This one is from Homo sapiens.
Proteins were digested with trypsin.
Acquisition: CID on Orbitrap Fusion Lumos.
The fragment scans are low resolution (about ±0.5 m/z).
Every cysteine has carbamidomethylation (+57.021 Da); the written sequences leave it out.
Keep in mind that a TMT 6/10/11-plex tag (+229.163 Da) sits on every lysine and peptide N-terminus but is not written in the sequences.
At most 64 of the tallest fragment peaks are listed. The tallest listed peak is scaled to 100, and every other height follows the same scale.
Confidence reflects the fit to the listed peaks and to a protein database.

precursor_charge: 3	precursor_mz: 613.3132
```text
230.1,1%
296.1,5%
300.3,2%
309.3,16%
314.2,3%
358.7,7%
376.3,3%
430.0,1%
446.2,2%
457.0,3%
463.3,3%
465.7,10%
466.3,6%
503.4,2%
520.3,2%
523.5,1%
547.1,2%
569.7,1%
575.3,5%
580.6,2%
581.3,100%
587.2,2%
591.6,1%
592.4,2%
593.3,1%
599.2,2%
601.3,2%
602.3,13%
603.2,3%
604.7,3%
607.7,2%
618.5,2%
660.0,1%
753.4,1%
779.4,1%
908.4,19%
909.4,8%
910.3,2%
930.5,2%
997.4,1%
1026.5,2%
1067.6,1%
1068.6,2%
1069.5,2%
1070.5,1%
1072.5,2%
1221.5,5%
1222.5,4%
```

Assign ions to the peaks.
376.3 (y1 +K); 463.3 (y2 +S); 520.3 (y3 +G); 309.3 (y4++ +P); 930.5 (y7 +PSE); 465.7 (y7++); 908.4 (b6); 1221.5 (b9 +PSE); 602.3 (b9-H2O++); 909.4 (b6 isotope); 1222.5 (b9 isotope)

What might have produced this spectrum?
ETSMTEPSEPGSK
Confidence: secure, 99%
Also possible: nothing close

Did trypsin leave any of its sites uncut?
None present.